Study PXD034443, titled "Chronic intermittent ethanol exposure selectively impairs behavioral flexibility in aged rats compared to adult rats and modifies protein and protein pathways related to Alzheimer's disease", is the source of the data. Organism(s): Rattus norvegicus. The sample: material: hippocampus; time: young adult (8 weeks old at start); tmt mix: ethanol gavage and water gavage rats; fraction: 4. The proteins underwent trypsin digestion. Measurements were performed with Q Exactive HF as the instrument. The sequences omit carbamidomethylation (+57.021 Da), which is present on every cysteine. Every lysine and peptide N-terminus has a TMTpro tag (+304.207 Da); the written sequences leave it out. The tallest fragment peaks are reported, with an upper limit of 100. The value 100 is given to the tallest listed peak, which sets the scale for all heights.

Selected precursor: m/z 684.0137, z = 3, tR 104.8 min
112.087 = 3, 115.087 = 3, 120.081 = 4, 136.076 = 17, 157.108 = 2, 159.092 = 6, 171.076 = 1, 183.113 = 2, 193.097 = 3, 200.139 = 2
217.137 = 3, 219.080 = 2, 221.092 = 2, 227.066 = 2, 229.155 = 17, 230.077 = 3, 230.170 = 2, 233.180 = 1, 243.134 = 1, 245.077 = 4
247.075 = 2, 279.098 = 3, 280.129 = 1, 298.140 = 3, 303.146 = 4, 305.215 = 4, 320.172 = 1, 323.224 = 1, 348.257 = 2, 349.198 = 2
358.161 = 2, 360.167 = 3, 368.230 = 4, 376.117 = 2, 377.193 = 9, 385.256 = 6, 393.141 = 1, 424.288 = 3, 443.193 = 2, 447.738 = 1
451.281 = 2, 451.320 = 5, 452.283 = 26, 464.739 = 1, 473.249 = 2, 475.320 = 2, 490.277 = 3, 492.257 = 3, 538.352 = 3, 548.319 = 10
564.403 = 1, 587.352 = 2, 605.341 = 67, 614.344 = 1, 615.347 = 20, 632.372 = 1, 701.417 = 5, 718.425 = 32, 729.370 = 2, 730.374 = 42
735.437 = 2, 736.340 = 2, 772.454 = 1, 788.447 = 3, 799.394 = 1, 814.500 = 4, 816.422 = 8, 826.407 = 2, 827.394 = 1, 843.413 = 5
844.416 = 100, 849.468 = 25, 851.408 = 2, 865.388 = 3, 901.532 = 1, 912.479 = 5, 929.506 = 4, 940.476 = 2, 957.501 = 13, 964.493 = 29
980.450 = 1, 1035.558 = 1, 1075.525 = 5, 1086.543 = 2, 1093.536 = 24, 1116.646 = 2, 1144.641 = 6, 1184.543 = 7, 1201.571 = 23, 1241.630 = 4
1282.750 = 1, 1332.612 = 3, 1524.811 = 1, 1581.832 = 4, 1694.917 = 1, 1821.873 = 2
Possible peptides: {"FYDNIEDMIGYRPL": 0.99}
Mass error: -0.5 ppm | Share of listed intensity explained: 82% | Bond coverage: 12 of 13 | Protein: Sodium- and chloride-dependent GABA transporter 3 (Slc6a11, P31647) | Peptide ends: one end was not made by the enzyme | Residues the ladder does not order: P13-L14
Peak annotations: 844.42 b4 | 605.34 y5 | 730.37 b3 | 718.43 y6 | 964.49 y8 | 452.28 b1 | 849.47 y7 | 1093.54 y9 | 1201.57 b7 | 615.35 b2 | 136.08 imm. Y | 229.16 y2 | 957.50 b5 | 548.32 y4 | 377.19 internal GYR | 816.42 a4 | 1184.54 b7-NH3 | 385.26 y3 | 1075.53 y9-H2O | 120.08 imm. F | 245.08 internal ED | 305.22 whole tag | 929.51 a5 | 368.23 y3-NH3 | 424.29 a1 | 193.10 internal GY-CO | 230.08 internal DN | 490.28 internal IGYR | 112.09 imm. R-NH3 | 1332.61 b8 | 279.10 internal YD | 826.41 b4-H2O | 227.07 internal ED-H2O | 219.08 internal DM-CO | 1086.54 b6 | 358.16 internal IED | 587.35 a2 | 247.08 internal DM | 221.09 internal GY | 940.48 b5-NH3 | 376.12 internal EDM | 1821.87 b12 | 320.17 internal YR | 243.13 internal IE | 827.39 b4-NH3 | 393.14 internal YDN